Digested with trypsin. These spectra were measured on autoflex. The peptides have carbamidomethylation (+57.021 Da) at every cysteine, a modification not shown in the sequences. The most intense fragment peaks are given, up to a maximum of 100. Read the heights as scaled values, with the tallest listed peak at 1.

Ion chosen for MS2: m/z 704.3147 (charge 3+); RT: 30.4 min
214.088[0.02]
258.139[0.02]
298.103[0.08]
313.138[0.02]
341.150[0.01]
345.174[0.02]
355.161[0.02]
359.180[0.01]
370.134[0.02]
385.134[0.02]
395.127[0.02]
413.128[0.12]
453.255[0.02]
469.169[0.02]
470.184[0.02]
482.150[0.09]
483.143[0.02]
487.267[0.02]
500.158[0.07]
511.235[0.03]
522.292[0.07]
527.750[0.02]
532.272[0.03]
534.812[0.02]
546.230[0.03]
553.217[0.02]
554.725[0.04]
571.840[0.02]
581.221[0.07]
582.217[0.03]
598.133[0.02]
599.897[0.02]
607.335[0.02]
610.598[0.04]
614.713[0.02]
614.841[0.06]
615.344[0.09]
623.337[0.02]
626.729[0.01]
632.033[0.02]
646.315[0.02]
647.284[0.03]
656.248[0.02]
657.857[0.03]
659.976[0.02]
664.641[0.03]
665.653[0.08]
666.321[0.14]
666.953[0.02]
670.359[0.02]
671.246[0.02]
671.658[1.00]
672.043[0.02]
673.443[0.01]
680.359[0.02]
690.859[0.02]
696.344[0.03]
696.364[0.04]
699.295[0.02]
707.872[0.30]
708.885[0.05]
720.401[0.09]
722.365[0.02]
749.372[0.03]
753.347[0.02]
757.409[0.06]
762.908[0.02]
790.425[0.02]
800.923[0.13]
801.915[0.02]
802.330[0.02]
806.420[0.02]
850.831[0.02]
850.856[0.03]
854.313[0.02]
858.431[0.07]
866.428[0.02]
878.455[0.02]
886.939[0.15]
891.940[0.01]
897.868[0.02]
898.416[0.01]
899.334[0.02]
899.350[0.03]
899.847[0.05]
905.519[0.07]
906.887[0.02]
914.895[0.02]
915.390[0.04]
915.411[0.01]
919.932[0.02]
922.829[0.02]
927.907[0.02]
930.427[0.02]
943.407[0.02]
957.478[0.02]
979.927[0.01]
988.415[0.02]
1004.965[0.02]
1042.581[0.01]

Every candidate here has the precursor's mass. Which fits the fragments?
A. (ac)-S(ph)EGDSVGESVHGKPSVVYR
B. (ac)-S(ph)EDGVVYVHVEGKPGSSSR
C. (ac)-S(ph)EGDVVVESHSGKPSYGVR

The peptide is (ac)-S(ph)EGDSVGESVHGKPSVVYR (A). Matched b and y ion counts: 11 for A, 3 for B and 4 for C.

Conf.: very high
Ions assigned: 298.103 = b3-H3PO4 | 413.128 = b4-H3PO4 | 453.255 = y8++ | 500.158 = b5-H3PO4 | 554.725 = b11-H3PO4++ | 598.133 = b5 | 614.841 = y11++ | 647.284 = b13-H3PO4++ | 656.248 = b7-H3PO4 | 670.359 = y12-H2O++ | 671.658 = prec-H3PO4+++ | 707.872 = y13++ | 720.401 = y6 | 757.409 = y14++ | 800.923 = y15++ | 858.431 = y16++ | 886.939 = y17++ | 905.519 = y8 | 919.932 = b18-H3PO4++ | 1042.581 = y9